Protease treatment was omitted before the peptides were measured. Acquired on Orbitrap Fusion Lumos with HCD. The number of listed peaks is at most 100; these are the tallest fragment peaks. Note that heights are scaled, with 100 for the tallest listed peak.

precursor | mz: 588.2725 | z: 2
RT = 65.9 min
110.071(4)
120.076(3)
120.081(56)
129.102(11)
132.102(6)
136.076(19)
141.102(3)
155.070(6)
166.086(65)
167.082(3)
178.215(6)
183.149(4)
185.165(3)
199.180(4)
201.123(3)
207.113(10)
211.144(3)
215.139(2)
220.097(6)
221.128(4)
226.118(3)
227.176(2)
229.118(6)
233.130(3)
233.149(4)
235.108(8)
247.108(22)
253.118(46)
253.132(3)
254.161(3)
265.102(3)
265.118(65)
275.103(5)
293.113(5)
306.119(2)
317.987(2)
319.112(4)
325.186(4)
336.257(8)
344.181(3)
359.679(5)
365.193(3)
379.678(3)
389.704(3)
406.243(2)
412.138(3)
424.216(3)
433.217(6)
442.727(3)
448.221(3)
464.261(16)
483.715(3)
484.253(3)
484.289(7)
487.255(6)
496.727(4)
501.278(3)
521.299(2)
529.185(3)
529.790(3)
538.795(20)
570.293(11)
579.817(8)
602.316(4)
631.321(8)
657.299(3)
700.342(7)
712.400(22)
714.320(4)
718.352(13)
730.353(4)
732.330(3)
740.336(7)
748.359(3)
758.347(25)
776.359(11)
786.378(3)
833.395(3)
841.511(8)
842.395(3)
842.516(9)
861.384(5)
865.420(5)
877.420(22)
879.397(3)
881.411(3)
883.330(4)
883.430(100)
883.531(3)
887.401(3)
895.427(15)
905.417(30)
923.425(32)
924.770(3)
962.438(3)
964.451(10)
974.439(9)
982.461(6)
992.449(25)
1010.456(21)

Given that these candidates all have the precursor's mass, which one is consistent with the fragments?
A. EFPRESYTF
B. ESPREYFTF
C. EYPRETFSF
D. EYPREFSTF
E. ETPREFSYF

The answer is C.

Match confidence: very strong
Labelled peaks: 883.430 y7, 166.086 y1, 265.118 a2, 120.081 imm. F, 253.118 y2, 923.425 b7, 905.417 b7-H2O, 758.347 b6-H2O, 992.449 b8-H2O, 1010.456 b8, 136.076 imm. Y, 895.427 a7, 718.352 PRETFS internal, 776.359 b6, 235.108 y2-H2O, 631.321 PRETF internal, 982.461 a8, 433.217 y7-H2O^2, 275.103 b2-H2O, 865.420 y7-H2O, 293.113 b2, 496.727 b8-H2O^2, 657.299 b5-H2O, 786.378 y6, 484.253 PRET internal, 379.678 b6-H2O^2, 748.359 a6, 254.161 PR internal